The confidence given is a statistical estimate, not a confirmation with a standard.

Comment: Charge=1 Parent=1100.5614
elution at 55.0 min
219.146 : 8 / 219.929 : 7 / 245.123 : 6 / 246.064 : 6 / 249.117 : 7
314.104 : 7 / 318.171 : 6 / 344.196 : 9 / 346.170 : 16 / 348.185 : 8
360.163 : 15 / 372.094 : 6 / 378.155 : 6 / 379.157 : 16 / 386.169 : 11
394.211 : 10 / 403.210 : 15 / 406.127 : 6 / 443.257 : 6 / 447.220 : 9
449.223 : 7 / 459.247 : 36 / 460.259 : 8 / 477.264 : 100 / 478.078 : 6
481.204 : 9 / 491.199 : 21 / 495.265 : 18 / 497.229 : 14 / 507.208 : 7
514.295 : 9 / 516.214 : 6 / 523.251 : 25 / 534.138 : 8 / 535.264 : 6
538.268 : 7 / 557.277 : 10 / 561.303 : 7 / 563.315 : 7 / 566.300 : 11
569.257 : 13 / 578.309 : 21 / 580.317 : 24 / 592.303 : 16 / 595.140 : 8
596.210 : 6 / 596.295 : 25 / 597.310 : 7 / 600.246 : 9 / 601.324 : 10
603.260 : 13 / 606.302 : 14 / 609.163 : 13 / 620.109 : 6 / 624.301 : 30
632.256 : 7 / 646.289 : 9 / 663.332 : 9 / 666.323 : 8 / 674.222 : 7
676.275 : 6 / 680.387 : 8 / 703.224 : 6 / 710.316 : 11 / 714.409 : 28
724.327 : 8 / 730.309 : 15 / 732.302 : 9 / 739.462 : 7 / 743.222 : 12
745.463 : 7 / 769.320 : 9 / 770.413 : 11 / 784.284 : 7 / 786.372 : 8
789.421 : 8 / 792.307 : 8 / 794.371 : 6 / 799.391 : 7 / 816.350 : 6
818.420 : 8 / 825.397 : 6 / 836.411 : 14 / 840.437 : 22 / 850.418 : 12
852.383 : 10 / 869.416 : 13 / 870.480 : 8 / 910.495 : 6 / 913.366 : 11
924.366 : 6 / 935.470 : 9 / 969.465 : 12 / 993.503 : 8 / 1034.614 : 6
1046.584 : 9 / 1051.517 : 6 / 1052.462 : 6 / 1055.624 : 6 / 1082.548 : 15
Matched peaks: 477.264 y4, 578.309 y5 +T, 394.211 b3 +FVF, 523.251 b4 +E, 624.301 b5 +T, 969.465 b8 +PFT, 459.247 y4-H2O, 836.411 y7-H2O, 935.470 y8-H2O, 606.302 b5-H2O, 850.418 b7-H2O, 219.146 a2, 596.295 a5, 1082.548 prec-H2O, 346.170 int TPF, 447.220 int TPFT
Candidates, best first: {"FVFETPFTL": 0.99}
Mods: none | Chemical formula: C56H77N9O14 | Calculated monoisotopic mass: 1099.5590 Da | Share of listed intensity explained: 31% | Bond coverage: 4 of 8 | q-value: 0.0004 | Protein's organism: Homo sapiens | Observed mass: 1099.554 Da

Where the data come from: Taxonomy: Homo sapiens. Recorded for this sample: material: pleural effusion cells; clinical group: epithelioid malignant pleural mesothelioma; extract: HLA class I peptides (W6/32 immunoprecipitation). No protease was added before measurement. The mass spectrometer used for acquisition was Bruker Daltonics timsTOF series.